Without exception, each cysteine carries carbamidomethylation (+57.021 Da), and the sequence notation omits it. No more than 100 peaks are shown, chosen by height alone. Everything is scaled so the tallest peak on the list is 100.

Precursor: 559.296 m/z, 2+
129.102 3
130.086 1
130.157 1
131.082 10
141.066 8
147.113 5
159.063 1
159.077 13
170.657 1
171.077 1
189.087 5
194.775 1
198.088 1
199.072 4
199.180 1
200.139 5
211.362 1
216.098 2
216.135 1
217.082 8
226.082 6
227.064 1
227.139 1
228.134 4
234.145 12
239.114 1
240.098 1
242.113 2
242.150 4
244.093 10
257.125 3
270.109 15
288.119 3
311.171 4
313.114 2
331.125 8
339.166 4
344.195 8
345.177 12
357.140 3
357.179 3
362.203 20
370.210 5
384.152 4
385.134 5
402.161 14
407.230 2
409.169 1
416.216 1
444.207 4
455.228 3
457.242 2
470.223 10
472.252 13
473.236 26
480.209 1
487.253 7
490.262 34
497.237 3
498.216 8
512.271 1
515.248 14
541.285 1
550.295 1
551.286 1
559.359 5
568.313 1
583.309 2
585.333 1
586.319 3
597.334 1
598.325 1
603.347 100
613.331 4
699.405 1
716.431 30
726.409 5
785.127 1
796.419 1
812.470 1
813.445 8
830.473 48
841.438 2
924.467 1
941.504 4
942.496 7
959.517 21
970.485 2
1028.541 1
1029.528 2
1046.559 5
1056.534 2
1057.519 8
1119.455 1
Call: ASENIIQQSK (prob. 99%)
Modified residues: none; Formula: C46H80N14O18; Theoretical neutral mass: 1116.5775 Da; Matched intensity: 88%; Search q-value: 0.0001; From protein: Polypeptide N-acetylgalactosaminyltransferase (LOC113507745, A0A7E5X012); Location: 46-55
Assignments: y1 (147.113) | y2 (234.145) | y3 (362.203) | y4 (490.262) | y5 (603.347) | y6 (716.431) | y7 (830.473) | y8 (959.517) | b2 (159.077) | b3 (288.119) | b4 (402.161) | b5 (515.248) | y1-H2O (129.102) | y1-NH3 (130.086) | y2-H2O (216.135) | y3-H2O (344.195) | y3-NH3 (345.177) | y4-H2O (472.252) | y4-NH3 (473.236) | y5-H2O (585.333) | y5-NH3 (586.319) | y6-NH3 (699.405) | y7-H2O (812.470) | y7-NH3 (813.445) | y7-NH3++ (407.230) | y8-H2O (941.504) | y8-NH3 (942.496) | y9-H2O (1028.541) | y9-NH3 (1029.528) | b2-H2O (141.066) | b3-H2O (270.109) | b4-H2O (384.152) | b4-NH3 (385.134) | b5-H2O (497.237) | b5-NH3 (498.216) | a2 (131.082) | a5 (487.253) | parent-H2O++ (550.295) | internal SE-CO (189.087) | internal QS-H2O (198.088) | internal SE-H2O (199.072) | internal NI-CO (200.139) | internal QS (216.098) | internal SE (217.082) | internal EN-H2O (226.082) | internal NI (228.134) | internal IQ (242.150) | internal EN (244.093) | internal QQ (257.125) | internal SEN-H2O (313.114) | internal SEN (331.125) | internal ENI-H2O (339.166) | internal ENI (357.179) | internal IQQ (370.210) | internal SENI (444.207) | internal IQQS (457.242)

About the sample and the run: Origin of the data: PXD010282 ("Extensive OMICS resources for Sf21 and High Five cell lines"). Species in the dataset: Spodoptera frugiperda and Trichoplusia ni. Experimental condition: strain: High Five; material: cells; extract: tryptic peptides, high pH reversed-phase prefractionated; method: MaxQuant Andromeda peak list, HCD FTMS. Digestion enzyme: trypsin. Fragment peaks have been charge-reduced to 1+ wherever their charge could be determined.